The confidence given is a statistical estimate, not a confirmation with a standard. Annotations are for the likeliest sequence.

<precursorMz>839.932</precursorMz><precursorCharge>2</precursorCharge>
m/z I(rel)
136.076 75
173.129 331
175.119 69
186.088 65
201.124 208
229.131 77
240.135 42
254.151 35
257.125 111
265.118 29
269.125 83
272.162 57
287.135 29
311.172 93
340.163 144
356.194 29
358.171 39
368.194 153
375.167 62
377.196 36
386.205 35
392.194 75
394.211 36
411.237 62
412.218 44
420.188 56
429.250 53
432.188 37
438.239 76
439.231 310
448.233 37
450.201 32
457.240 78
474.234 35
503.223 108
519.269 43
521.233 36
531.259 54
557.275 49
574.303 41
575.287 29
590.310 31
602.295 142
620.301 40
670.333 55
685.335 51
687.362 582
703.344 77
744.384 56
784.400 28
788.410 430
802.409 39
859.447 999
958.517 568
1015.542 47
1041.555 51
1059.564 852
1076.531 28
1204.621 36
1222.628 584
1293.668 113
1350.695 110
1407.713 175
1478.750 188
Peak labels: 136.08 = Y immonium; 173.13 = a(2); 175.12 = y(1); 186.09 = internal AGG; 201.12 = b(2); 240.14 = internal PAA; 254.15 = b(3)-H2O; 257.13 = internal AGGA; 265.12 = internal YT; 272.16 = b(3); 311.17 = b(4)-H2O; 368.19 = b(5)-H2O; 377.20 = y(3); 386.21 = b(5); 439.23 = b(6)-H2O; 448.23 = y(4); 457.24 = b(6); 519.27 = y(5); 590.31 = y(6); 602.30 = b(7)-H2O; 620.30 = b(7); 670.33 = y(7)-NH3; 687.36 = y(7); 703.34 = b(8)-H2O; 788.41 = y(8); 802.41 = b(9)-H2O; 859.45 = y(9); 958.52 = y(10); 1041.56 = y(11)-H2O; 1059.56 = y(11); 1204.62 = y(12)-H2O; 1222.63 = y(12); 1293.67 = y(13); 1350.70 = y(14); 1407.71 = y(15); 1478.75 = y(16)
Match: TVAGGAYTVATPAAAAMR
Estimated confidence: 0.99
Calculated mass: 1677.8508 Da
Intensity explained: 82%
Backbone bonds with an ion: 15 of 17
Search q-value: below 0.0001
From protein: 60S ribosomal protein L43 (FUG_LOCUS103975, A0A2H3FMT7)
Protein positions: 63-80
Taxon: Gibberella zeae
Observed mass: 1677.849 Da

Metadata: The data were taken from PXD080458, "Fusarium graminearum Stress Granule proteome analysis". This sample is of Fusarium graminearum origin. Conditions of this sample: extract: stress granule-enriched fraction. Enzyme: trypsin. The spectra were recorded on Q Exactive.